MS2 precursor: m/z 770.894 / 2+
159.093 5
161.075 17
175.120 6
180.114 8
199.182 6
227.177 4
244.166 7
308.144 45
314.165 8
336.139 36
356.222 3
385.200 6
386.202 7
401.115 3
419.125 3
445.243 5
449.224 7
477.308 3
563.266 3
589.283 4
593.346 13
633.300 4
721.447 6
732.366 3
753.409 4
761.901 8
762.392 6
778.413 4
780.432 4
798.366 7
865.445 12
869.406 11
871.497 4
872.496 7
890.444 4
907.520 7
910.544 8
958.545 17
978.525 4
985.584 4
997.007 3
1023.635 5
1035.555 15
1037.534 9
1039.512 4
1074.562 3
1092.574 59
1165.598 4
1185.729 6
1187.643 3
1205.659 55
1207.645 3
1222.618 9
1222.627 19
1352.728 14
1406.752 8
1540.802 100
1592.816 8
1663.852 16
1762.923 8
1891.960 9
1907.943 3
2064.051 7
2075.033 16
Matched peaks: 159.09 is imm W | 161.08 is a1 | 308.14 is a2 | 336.14 is b2 | 449.22 is b3 | 477.31 is y4 | 563.27 is b5 | 761.90 is precursor-H2O 2+ | 762.39 is precursor-NH3 2+ | 778.41 is y6 | 865.45 is y7 | 978.53 is y8 | 1035.56 is y9 | 1074.56 is y10-H2O | 1092.57 is y10 | 1187.64 is y11-H2O | 1205.66 is y11 | 1352.73 is y12
Candidates, best first:
- M[Carbamidomethyl]FIGGLSWDTTKK - about even
- [Carbamidomethyl]-MFIGGLSWDTTKK - about even
Protein: Heterogeneous nuclear ribonucleoprotein D0 (HNRNPD, Q14103)
Position in protein: 99-111
Observed mass: 1539.773 Da

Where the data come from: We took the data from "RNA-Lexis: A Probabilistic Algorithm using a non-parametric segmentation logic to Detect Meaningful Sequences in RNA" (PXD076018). Sample organism: Homo sapiens. Protease for the digest: trypsin. Analysis was carried out on Orbitrap Exploris 480. Charge deconvolution was applied to those fragments whose charge was readable.